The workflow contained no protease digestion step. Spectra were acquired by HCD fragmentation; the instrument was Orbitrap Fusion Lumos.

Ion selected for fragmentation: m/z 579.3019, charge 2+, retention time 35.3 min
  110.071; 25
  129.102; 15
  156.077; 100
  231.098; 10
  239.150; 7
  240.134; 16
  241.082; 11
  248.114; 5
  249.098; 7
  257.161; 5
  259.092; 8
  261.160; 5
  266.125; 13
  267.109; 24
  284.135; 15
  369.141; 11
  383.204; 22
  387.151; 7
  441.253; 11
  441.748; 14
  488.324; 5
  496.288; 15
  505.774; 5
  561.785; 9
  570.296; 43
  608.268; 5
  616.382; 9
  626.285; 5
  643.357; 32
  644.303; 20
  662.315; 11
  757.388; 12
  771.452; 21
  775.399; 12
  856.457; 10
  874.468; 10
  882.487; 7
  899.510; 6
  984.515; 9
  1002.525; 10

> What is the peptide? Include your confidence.
EEQKFIVQH
Chance of being right: 99%

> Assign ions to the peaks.
156.077 y_1+, 570.296 precursor-H2O++, 643.357 y_5+, 110.071 imm(H), 267.109 y_2-NH3+, 383.204 y_3+, 771.452 y_6+, 644.303 b_5-H2O+, 240.134 y_4-NH3++, 496.288 y_4+, 284.135 y_2+, 441.748 y_7-NH3++, 266.125 y_2-H2O+, 775.399 b_6+, 757.388 b_6-H2O+, 241.082 b_2-H2O+, 369.141 b_3-H2O+, 662.315 b_5+, 874.468 b_7+, 856.457 b_7-H2O+, 231.098 a_2+, 1002.525 b_8+, 984.515 b_8-H2O+, 259.092 b_2+, 882.487 y_7-NH3+, 387.151 b_3+, 899.510 y_7+, 505.774 y_8-H2O++, 261.160 FI internal, 488.324 KFIV internal, 257.161 QK internal

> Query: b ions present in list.
b2, b3, b5, b6, b7 and b8.